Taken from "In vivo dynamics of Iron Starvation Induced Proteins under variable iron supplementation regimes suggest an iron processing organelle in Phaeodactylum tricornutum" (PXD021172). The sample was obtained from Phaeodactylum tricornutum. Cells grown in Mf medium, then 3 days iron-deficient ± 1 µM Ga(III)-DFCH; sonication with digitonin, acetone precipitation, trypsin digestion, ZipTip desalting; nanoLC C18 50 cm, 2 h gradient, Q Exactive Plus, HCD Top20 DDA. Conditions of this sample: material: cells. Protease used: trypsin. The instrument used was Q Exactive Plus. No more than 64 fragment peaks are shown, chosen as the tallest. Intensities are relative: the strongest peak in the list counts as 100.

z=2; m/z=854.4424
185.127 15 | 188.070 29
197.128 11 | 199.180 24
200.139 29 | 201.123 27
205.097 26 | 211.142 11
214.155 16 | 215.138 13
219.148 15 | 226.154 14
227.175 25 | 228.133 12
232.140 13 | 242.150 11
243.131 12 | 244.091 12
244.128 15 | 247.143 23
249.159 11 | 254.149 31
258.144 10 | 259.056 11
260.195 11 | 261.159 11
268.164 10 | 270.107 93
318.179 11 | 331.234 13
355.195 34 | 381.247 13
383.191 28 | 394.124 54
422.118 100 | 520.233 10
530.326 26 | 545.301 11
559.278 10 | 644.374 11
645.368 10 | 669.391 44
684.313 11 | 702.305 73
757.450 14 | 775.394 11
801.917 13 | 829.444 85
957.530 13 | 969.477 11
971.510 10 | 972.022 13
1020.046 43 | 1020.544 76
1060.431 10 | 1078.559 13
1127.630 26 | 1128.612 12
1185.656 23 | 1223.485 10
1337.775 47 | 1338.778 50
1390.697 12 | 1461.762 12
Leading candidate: AKELGIGGEVLC[Carbamidomethyl]YIW, 90%
Chemical formula: C79H122N18O22S | Bonds covered: 4 of 14 | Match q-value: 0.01 | Protein: Small ribosomal subunit protein uS8c (rps8, A0T0J2) | Protein's organism: Phaeodactylum tricornutum | Precursor neutral mass: 1706.870 Da | Stretches of unproven order: A1-K2, E3-G7, G8-Y13
Ions assigned:
669.391: b(7)
355.195: b(8)-17^2
200.139: b(2)
205.097: y(1)
1390.697: b(13)
318.179: y(2)